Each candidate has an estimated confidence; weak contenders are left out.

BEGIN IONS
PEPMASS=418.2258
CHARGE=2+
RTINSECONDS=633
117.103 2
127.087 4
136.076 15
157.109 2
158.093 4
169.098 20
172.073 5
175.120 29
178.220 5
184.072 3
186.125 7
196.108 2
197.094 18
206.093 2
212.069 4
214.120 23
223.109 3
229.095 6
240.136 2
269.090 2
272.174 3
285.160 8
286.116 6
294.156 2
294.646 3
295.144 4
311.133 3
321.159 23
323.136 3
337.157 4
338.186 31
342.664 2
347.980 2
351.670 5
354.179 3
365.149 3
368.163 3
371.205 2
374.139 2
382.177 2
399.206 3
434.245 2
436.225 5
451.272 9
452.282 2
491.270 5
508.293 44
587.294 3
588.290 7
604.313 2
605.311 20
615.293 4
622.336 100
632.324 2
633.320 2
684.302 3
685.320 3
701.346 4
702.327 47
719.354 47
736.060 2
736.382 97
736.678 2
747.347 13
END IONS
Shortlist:
#1 VNNGLYR (near certain)
Intensity explained: 73% | Observed mass: 834.437 Da | Order not fixed by the main ion series: none
Marked peaks:
Y immonium	136.076
y1-H2O	157.109
y1-NH3	158.093
NG internal	172.073
y1	175.120
a2	186.125
b2-H2O	196.108
b2-NH3	197.094
b2	214.120
NN internal	229.095
NGL internal	285.160
NNG internal	286.116
y2-NH3	321.159
y2	338.186
b4-NH3	368.163
NNGL internal	399.206
y3-NH3	434.245
y3	451.272
y4-NH3	491.270
y4	508.293
y5-NH3	605.311
y5	622.336
y6-NH3	719.354
y6	736.382

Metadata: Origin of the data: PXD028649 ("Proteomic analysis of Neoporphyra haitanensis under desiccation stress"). Sample organism: Pyropia haitanensis. Experimental condition: material: thalli; treatment: hydrated (control). Cleaved with trypsin. The fragmentation method was HCD, and the measurements were made on Orbitrap Fusion Lumos.